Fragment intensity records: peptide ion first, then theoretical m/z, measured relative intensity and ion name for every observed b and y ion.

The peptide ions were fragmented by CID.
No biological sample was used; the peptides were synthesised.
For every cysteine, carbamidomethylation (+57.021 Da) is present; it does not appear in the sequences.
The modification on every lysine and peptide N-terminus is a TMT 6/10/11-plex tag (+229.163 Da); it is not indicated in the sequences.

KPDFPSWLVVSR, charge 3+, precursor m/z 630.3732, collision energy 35
230.648 4 y4++
294.218 7 b1++
361.219 1 y3+
400.258 100 b3++
460.288 3 y4+
473.792 8 b4++
522.318 2 b5++
565.834 3 b6++
573.372 3 y5+
587.428 4 b1+
658.874 7 b7++
715.416 9 b8++
759.451 2 y6+
764.950 10 b9++
799.508 3 b3+
846.483 2 y7+
858.000 3 b11++
943.536 9 y8+
946.576 1 b4+
1090.604 26 y9+
1302.684 4 y11+

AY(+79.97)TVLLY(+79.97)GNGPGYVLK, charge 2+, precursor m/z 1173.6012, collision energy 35
376.276 22 y1+
489.360 21 y2+
544.237 8 b2+
588.428 15 y3+
645.285 8 b3+
688.844 1 y10++
744.353 28 b4+
745.386 11 y11++
751.492 8 y4+
801.928 1 y12++
808.513 3 y5+
857.437 40 b5+
905.566 25 y6+
962.587 30 y7+
970.521 37 b6+
1076.630 13 y8+
1133.652 100 y9+
1213.551 20 b7+
1270.572 5 b8+
1376.681 25 y10+
1384.615 16 b9+
1441.637 11 b10+
1489.765 17 y11+
1595.711 2 b12+
1602.849 17 y12+
1701.918 4 y13+
1758.774 5 b13+
1802.965 3 y14+
1857.843 8 b14+
1970.927 9 b15+

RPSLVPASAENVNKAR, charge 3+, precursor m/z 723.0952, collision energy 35
342.224 1 b4++
359.232 1 y4++
386.271 19 b1+
391.758 5 b5++
408.766 2 y5++
440.284 4 b6++
465.788 27 y6++
475.803 4 b7++
519.319 7 b8++
530.309 3 y7++
554.837 5 b9++
565.828 3 y8++
570.356 2 b3+
603.414 2 y3+
609.344 5 y9++
619.359 14 b10++
644.862 1 y10++
676.380 23 b11++
683.440 5 b4+
693.389 40 y11++
742.923 6 y12++
782.509 15 b5+
799.465 5 y13++
816.525 3 y5+
842.981 3 y14++
891.507 100 y15++
930.568 7 y6+
950.598 3 b7+
961.565 14 b14++
997.083 35 b15++
1037.630 2 b8+
1059.611 3 y7+
1108.668 2 b9+
1130.648 3 y8+
1217.680 4 y9+
1237.710 6 b10+
1288.717 3 y10+
1351.753 2 b11+
1385.770 19 y11+

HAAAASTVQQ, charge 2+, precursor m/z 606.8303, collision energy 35
275.135 15 y2+
326.192 6 b5++
367.229 2 b1+
369.708 2 b6++
374.203 4 y3+
420.232 10 b7++
438.266 4 b2+
469.766 10 b8++
475.251 4 y4+
509.303 9 b3+
533.796 100 b9++
562.283 10 y5+
580.340 14 b4+
633.320 3 y6+
651.378 16 b5+
704.357 4 y7+
738.410 11 b6+
775.394 2 y8+
839.457 10 b7+
846.432 2 y9+
938.526 47 b8+
1066.584 20 b9+

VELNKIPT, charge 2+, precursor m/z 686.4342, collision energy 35
217.118 1 y2+
329.239 3 b1+
401.255 1 y5++
458.281 7 b2+
522.319 36 y7++
571.365 5 b3+
578.379 100 b6++
626.905 14 b7++
801.503 3 y5+
914.587 5 y6+
1042.666 2 b5+
1043.630 5 y7+
1155.750 3 b6+

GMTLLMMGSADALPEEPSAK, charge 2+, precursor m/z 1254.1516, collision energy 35
376.276 3 y1+
418.232 2 b2+
447.313 3 y2+
519.280 6 b3+
534.345 1 y3+
631.398 41 y4+
632.364 21 b4+
745.448 23 b5+
760.440 9 y5+
876.488 25 b6+
889.483 2 y6+
986.536 100 y7+
1007.529 19 b7+
1064.550 10 b8+
1099.620 14 y8+
1151.582 10 b9+
1170.657 30 y9+
1222.620 9 b10+
1285.684 8 y10+
1337.646 38 b11+
1356.721 6 y11+
1408.684 34 b12+
1443.753 5 y12+
1500.774 14 y13+
1521.768 62 b13+
1631.815 8 y14+
1747.863 4 b15+
1762.855 6 y15+
1875.939 3 y16+
1876.906 12 b16+

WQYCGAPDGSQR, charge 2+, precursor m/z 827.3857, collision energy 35
303.178 1 y2+
416.250 12 b1+
447.231 99 y4+
544.308 18 b2+
562.258 2 y5+
619.765 3 y11++
659.311 19 y6+
707.371 11 b3+
730.348 4 y7+
787.369 11 y8+
867.402 10 b4+
924.424 9 b5+
947.400 12 y9+
995.461 49 b6+
1092.513 1 b7+
1110.463 22 y10+
1207.540 100 b8+
1238.522 16 y11+
1264.562 2 b9+
1351.594 3 b10+
1479.652 7 b11+

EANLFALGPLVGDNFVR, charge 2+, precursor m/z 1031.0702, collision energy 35
359.213 13 b1+
421.256 2 y3+
430.250 9 b2+
535.299 66 y4+
544.293 35 b3+
629.351 18 y12++
650.326 3 y5+
657.377 39 b4+
707.347 23 y6+
804.445 54 b5+
806.416 8 y7+
875.482 78 b6+
919.500 2 y8+
988.567 84 b7+
1016.552 26 y9+
1045.588 26 b8+
1073.574 100 y10+
1186.658 38 y11+
1255.725 12 b10+
1257.695 49 y12+
1354.793 16 b11+
1404.763 40 y13+
1411.815 2 b12+
1517.848 10 y14+
1526.842 35 b13+
1631.890 11 y15+
1640.885 2 b14+
1702.927 13 y16+
1787.953 3 b15+
1887.021 7 b16+

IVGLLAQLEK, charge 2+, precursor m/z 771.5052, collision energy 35
343.254 57 b1+
376.276 55 y1+
442.323 49 b2+
499.344 39 b3+
505.318 51 y2+
600.382 3 y9++
612.428 85 b4+
618.402 50 y3+
725.512 97 b5+
746.461 53 y4+
796.549 51 b6+
817.498 100 y5+
924.608 45 b7+
930.582 64 y6+
1037.692 33 b8+
1043.666 17 y7+
1100.688 86 y8+
1166.735 44 b9+
1199.756 85 y9+